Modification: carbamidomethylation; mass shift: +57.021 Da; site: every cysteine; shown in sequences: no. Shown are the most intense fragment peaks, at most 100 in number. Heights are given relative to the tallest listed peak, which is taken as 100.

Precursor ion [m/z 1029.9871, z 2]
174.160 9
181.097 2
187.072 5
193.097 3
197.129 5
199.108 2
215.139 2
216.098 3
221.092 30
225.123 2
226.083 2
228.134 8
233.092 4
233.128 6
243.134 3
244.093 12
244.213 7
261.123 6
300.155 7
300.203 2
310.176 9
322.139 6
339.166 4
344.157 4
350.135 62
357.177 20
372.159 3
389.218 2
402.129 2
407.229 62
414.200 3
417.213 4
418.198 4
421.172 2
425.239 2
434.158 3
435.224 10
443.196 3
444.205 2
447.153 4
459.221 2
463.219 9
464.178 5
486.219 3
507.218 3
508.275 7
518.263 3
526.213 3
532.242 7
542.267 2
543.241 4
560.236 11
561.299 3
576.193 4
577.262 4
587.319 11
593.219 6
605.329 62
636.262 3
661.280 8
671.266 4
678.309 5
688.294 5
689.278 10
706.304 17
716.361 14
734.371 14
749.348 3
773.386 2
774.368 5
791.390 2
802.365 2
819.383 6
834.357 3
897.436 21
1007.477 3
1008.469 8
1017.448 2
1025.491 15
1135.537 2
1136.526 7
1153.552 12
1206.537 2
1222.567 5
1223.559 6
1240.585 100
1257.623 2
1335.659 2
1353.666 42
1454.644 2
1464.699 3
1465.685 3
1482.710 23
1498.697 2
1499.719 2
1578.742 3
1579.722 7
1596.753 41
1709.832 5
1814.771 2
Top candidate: YGEINEISQQYEPTPYK (99%)
Chemical formula: C93H135N21O32
Mass error: +0.7 ppm
Explained intensity: 86%
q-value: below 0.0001
Source protein: Oxysterol binding protein, putative (EHI_023470, C4LUQ6)
Organism: Entamoeba histolytica
Annotation: 181.097 int(PT-H2O) | 187.072 int(GE) | 193.097 a2 | 199.108 int(PT) | 215.139 int(EI-CO) | 216.098 int(SQ) | 221.092 b2 | 225.123 int(EI-H2O) | 226.083 int(NE-H2O) | 228.134 int(IN) | 233.128 int(PY-CO) | 243.134 int(EI) | 244.093 int(NE) | 261.123 int(PY) | 300.155 int(GEI) | 310.176 y2 | 322.139 a3 | 339.166 int(EIN-H2O) | 344.157 int(SQQ) | 350.135 b3 | 357.177 int(EIN) | 389.218 y3-H2O | 407.229 y3 | 414.200 int(GEIN) | 421.172 int(QYE) | 435.224 a4 | 459.221 int(PTPY) | 463.219 b4 | 486.219 int(EINE) | 507.218 int(SQQY) | 508.275 y4 | 560.236 b5-NH3 | 577.262 b5 | 587.319 y5-H2O | 605.329 y5 | 678.309 a6 | 688.294 b6-H2O | 689.278 b6-NH3 | 706.304 b6 | 716.361 y6-H2O | 734.371 y6 | 791.390 a7 | 802.365 b7-NH3 | 819.383 b7 | 897.436 y7 | 1007.477 y8-H2O | 1008.469 y8-NH3 | 1017.448 b9-NH3 | 1025.491 y8 | 1135.537 y9-H2O | 1136.526 y9-NH3 | 1153.552 y9 | 1222.567 y10-H2O | 1223.559 y10-NH3 | 1240.585 y10 | 1335.659 y11-H2O | 1353.666 y11 | 1454.644 b12 | 1464.699 y12-H2O | 1465.685 y12-NH3 | 1482.710 y12 | 1578.742 y13-H2O | 1579.722 y13-NH3 | 1596.753 y13 | 1709.832 y14

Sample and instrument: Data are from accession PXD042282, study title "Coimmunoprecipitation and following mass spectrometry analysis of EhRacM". Origin (species): Entamoeba histolytica HM-1:IMSS. Experimental condition: strain: HM-1:IMSS; material: trophozoites; genotype: HA-EhRacM overexpression; treatment: DSP crosslinking; medium: BIS medium; extract: anti-HA co-immunoprecipitation eluate. The digestion used trypsin. Which instrument? Orbitrap Fusion Lumos.